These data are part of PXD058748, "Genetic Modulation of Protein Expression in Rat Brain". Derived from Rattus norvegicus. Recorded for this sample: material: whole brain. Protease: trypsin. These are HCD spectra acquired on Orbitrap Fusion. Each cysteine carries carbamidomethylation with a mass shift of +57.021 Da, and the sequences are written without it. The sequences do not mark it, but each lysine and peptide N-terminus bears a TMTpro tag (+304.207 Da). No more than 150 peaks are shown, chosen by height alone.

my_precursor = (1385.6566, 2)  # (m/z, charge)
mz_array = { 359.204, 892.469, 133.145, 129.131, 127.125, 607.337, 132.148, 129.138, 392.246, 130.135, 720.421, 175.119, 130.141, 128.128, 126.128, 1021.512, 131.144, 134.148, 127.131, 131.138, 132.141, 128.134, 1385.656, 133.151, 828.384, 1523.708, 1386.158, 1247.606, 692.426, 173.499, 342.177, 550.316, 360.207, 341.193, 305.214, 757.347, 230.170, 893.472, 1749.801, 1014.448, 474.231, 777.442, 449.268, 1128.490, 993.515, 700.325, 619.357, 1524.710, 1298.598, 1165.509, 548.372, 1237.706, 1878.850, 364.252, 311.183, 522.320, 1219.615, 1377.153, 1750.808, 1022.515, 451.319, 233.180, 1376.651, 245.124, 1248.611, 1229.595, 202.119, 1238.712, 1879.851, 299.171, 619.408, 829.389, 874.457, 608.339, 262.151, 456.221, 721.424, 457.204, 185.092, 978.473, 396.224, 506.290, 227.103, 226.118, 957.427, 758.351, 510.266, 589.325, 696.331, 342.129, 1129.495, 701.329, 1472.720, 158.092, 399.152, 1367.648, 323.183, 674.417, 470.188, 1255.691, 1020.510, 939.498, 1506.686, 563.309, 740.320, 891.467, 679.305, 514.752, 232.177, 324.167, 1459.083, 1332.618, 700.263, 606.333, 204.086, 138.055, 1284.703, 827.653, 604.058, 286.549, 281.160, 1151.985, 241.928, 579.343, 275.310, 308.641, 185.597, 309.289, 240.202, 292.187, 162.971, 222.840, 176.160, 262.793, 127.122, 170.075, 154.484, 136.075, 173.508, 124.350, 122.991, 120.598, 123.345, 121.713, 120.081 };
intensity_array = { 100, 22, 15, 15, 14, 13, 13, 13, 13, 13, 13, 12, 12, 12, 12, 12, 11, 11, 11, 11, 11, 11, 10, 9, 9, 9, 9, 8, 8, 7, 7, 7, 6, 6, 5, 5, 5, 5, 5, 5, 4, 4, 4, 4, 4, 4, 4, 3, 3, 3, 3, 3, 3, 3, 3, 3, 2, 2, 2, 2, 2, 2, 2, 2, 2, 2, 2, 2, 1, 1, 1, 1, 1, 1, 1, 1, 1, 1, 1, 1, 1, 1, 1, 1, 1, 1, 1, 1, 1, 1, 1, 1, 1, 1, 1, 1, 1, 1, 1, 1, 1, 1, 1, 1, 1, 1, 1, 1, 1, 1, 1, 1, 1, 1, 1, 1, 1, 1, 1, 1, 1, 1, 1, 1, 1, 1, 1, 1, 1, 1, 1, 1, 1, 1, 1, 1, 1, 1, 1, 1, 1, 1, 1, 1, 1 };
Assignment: SGTGIGDEPEPQGLNGEAGPEDPSR
Est. probability: 99%
PTMs: only the fixed ones | Bonds covered: 20 of 24 | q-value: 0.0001 | From protein: Protein phosphatase 1G (Ppm1g, F1LNI5) | Protein's organism: Rattus norvegicus | Neutral mass: 2769.299 Da
What each peak is: tag reporter 126.128, tag reporter 127.122, tag reporter 127.125, tag reporter 127.131, tag reporter 128.128, tag reporter 128.134, tag reporter 129.131, tag reporter 129.138, tag reporter 130.135, tag reporter 130.141, tag reporter 131.138, tag reporter 131.144, tag reporter 132.141, tag reporter 132.148, tag reporter 133.145, tag reporter 133.151, tag reporter 134.148, y1-17 158.092, y1 175.119, internal-PS 185.092, internal-PQ 226.118, internal-EP 227.103, y2-17 245.124, y2 262.151, internal-QGL 299.171, whole tag 305.214, y3-18 341.193, internal-DEP 342.129, y3-17 342.177, y3 359.204, y3 iso1 360.207, a1 364.252, b1 392.246, internal-PQGL 396.224, internal-GDEP 399.152, b2 449.268, y4-18 456.221, y4-17 457.204, y4 474.231, internal-PQGLN 510.266, a3 522.320, b3 550.316, a4 579.343, b4-18 589.325, b4 607.337, b4 iso1 608.339, a5 692.426, y6 700.325, y6 iso1 701.329, b5 720.421, b5 iso1 721.424, y7-17 740.320, y7 757.347, y7 iso1 758.351, b6 777.442, y8 828.384, y8 iso1 829.389, b7-18 874.457, b7 892.469, b7 iso1 893.472, y9 957.427, a8 993.515, y10 1014.448, b8 1021.512, b8 iso1 1022.515, y11 1128.490, y11 iso1 1129.495, a10 1219.615, b10-18 1229.595, b10 1247.606, b10 iso1 1248.611, y13 1298.598, p-18^2 1376.651, p-18^2 iso1 1377.153, p^2 1385.656, p^2 iso1 1386.158, b12 1472.720, y15-17 1506.686, y15 1523.708, y15 iso1 1524.710, y17 1749.801, y17 iso1 1750.808, y18 1878.850, y18 iso1 1879.851